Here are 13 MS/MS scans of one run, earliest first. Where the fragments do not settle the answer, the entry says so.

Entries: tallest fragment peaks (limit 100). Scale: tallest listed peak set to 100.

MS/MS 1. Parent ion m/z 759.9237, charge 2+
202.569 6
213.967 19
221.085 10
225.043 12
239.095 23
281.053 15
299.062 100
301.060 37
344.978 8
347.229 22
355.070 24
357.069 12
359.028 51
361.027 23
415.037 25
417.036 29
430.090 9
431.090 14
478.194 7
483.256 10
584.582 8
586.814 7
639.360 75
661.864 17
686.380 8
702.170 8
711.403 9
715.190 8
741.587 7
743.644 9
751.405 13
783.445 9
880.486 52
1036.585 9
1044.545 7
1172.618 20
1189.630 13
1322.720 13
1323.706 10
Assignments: 347.229 y2; 483.256 b5; 586.814 b11^2+; 639.360 b6; 661.864 y11^2+; 686.380 y5; 711.403 y12^2+; 751.405 parent-NH3^2+; 783.445 y6; 880.486 y7; 1036.585 y8; 1044.545 b10; 1172.618 b11; 1322.720 y11
Putative IDs:
- PVSQARPPPNQK(+72.02)K [fairly confident, 85%]
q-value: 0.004
Precursor neutral mass: 1517.833 Da

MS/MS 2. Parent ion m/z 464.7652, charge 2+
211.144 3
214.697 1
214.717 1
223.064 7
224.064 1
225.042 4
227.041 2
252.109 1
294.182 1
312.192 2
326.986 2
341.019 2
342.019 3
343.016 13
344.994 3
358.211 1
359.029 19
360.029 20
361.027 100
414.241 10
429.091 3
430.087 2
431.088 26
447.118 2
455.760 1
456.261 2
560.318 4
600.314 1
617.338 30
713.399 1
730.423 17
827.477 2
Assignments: 294.182 b3-H2O; 312.192 b3; 358.211 y2-NH3; 414.241 y7^2+; 455.760 parent-H2O^2+; 560.318 y4; 600.314 y5-NH3; 617.338 y5; 713.399 y6-NH3; 730.423 y6; 827.477 y7
Putative IDs:
- TPLGGQK(+72.02)R [fairly confident, 90%]
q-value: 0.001
Precursor neutral mass: 927.516 Da

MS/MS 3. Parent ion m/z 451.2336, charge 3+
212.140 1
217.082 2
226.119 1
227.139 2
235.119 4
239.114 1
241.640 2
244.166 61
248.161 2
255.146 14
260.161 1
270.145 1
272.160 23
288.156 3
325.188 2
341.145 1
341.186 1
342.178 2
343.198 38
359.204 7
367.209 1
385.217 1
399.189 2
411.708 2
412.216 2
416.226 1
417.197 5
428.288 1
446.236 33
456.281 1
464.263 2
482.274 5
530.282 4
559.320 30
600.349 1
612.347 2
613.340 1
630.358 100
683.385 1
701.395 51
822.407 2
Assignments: 241.640 y4^2+; 248.161 y2; 260.161 a2; 270.145 b2-H2O; 288.156 b2; 367.209 y3-H2O; 385.217 y3; 399.189 b3-H2O; 411.708 y7^2+; 417.197 b3; 464.263 y4-H2O; 482.274 y4; 530.282 b4; 822.407 y7
Putative IDs:
- K(+72.02)SELPQDPHTK [tentative, 40%]
Precursor neutral mass: 1350.679 Da

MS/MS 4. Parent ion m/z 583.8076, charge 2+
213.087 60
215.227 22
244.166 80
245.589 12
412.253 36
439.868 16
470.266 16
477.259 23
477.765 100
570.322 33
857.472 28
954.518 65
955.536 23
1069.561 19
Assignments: 213.087 b2; 244.166 y2; 412.253 y4; 477.765 y9^2+; 570.322 y6; 857.472 y8; 954.518 y9; 1069.561 y10
Putative IDs:
- PDPSK(+72.02)SAPAPK [leaning, 75%]
Precursor neutral mass: 1165.601 Da

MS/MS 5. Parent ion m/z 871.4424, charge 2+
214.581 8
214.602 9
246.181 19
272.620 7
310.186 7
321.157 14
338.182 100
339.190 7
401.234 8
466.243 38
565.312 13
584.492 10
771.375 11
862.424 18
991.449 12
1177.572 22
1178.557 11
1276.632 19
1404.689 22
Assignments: 246.181 y2; 310.186 a2; 321.157 b2-NH3; 338.182 b2; 466.243 b3; 565.312 b4; 771.375 y14^2+; 862.424 y8; 1177.572 y11; 1276.632 y12; 1404.689 y13
Putative IDs:
- K(+72.02)HQVSVEGTNQTDVK [tentative, 40%]
Precursor neutral mass: 1740.870 Da

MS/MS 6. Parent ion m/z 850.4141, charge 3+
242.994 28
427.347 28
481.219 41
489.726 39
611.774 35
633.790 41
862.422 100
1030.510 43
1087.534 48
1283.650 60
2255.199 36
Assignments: 489.726 b9^2+; 862.422 y8; 1030.510 y10; 1087.534 y11; 1283.650 y13
Putative IDs:
- HGGSHQSSK(+72.02)WTPVGPAPSTSQSQK selected as M+1 [tentative, 40%]
Precursor neutral mass: 2548.220 Da (M+1 peak)

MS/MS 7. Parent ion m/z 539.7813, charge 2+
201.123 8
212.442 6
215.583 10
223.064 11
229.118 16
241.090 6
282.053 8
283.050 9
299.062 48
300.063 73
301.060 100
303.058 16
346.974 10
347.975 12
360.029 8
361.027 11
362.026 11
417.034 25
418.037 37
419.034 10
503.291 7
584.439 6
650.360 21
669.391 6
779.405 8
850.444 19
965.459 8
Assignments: 201.123 a2; 229.118 b2; 503.291 y3; 650.360 y4; 779.405 y5; 850.444 y6; 965.459 y7
Putative IDs:
- LDAEFQK(+72.02)R [fairly confident, 90%]
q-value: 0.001
Precursor neutral mass: 1077.548 Da

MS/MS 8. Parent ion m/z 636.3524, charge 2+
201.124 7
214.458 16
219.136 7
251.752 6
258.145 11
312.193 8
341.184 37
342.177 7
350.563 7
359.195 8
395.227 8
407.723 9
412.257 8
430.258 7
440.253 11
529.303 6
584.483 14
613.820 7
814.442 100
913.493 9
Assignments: 201.124 internal TV; 258.145 b3; 341.184 b4-H2O; 359.195 b4; 407.723 y7^2+; 440.253 b5-H2O; 529.303 y4; 814.442 y7; 913.493 y8
Putative IDs:
- SGLTVPTSPK(+72.02)GR [doubtful, 35%]
Precursor neutral mass: 1270.690 Da

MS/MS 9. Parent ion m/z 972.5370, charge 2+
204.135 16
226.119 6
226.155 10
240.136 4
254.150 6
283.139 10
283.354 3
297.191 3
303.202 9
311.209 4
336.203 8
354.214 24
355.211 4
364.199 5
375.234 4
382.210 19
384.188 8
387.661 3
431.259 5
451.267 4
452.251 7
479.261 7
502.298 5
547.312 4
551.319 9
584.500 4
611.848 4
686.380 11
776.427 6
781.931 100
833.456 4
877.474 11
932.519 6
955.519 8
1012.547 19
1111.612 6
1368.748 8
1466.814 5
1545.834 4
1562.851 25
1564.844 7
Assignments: 204.135 y2; 226.119 internal AGP; 254.150 internal GPV; 283.139 b4; 303.202 y3; 354.214 a5; 364.199 b5-H2O; 382.210 b5; 384.188 internal PSAQ; 431.259 y4; 451.267 a6; 452.251 internal PPGK(+72.02); 479.261 b6; 502.298 y5; 547.312 y12-H2O^2+; 551.319 internal PPGK(+72.02)V; 686.380 y7; 781.931 y16^2+; 833.456 b9; 932.519 b10; 955.519 y10; 1012.547 y11; 1111.612 y12; 1368.748 y14; 1545.834 y16-NH3; 1562.851 y16
Putative IDs:
- GAGPVPPGK(+72.02)VGPATPSAQVGK [leaning, 75%]
Precursor neutral mass: 1943.059 Da

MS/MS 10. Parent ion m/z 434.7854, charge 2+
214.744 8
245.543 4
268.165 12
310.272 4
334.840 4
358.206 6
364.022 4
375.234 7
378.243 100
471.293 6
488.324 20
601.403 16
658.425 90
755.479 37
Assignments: 268.165 b3; 358.206 y2-NH3; 375.234 y2; 378.243 y6^2+; 471.293 y3-NH3; 488.324 y3; 601.403 y4; 658.425 y5; 755.479 y6
Putative IDs:
- LPGLLK(+72.02)R [leaning, 75%]
Precursor neutral mass: 867.556 Da

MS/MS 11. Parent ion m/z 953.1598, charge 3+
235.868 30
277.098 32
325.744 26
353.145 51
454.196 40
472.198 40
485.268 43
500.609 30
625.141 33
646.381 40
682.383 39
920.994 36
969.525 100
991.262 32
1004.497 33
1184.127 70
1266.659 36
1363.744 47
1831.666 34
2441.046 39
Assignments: 472.198 b5-H2O; 485.268 y8^2+; 646.381 y5; 682.383 y12^2+; 969.525 y8; 1184.127 y21^2+; 1363.744 y12
Putative IDs:
- ADTTTPTTIDPIHEPPSLPPEPK(+72.02)TTK selected as M+1 [doubtful, 35%]
Precursor neutral mass: 2856.458 Da (M+1 peak)

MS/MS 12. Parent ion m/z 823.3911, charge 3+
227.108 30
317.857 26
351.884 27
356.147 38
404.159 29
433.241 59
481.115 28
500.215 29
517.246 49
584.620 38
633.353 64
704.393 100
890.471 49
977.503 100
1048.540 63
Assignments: 356.147 internal PEE; 404.159 b4; 433.241 y5; 500.215 b5-NH3; 517.246 b5; 633.353 y6; 704.393 y7; 890.471 y8; 977.503 y9; 1048.540 y10
Putative IDs:
- MASNIFGTPEENQASWAK(+72.02)SAGAK selected as M+1 [doubtful, 35%]
Precursor neutral mass: 2467.151 Da (M+1 peak)

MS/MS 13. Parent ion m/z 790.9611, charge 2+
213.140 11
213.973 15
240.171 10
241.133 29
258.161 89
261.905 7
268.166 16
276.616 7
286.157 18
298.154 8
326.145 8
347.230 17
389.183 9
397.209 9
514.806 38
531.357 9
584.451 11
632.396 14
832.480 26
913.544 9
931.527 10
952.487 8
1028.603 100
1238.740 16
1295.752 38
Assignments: 258.161 a2; 268.166 internal GPL; 286.157 b2; 347.230 y2; 397.209 internal PVEA; 514.806 y9^2+; 531.357 y4; 632.396 y5; 832.480 y7; 913.544 y8-H2O; 1028.603 y9; 1238.740 y11; 1295.752 y12
Putative IDs:
- WVGPLPVEATLAK(+72.02)K [leaning, 75%]
- WVGPLPVEATLAKK(+72.02) [doubtful, 15%]
Precursor neutral mass: 1579.908 Da

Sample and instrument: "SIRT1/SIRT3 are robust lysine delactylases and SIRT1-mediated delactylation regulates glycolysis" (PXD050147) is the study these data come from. The biological source of the sample is Homo sapiens. Sample details: strain: HepG2; material: cells; health: hepatoblastoma; genotype: SIRT1 knockout; extract: lysine lactylation peptide enrichment (pan anti-Kla). The proteins had been digested by trypsin. Spectra were acquired by HCD fragmentation; the instrument was Q Exactive HF.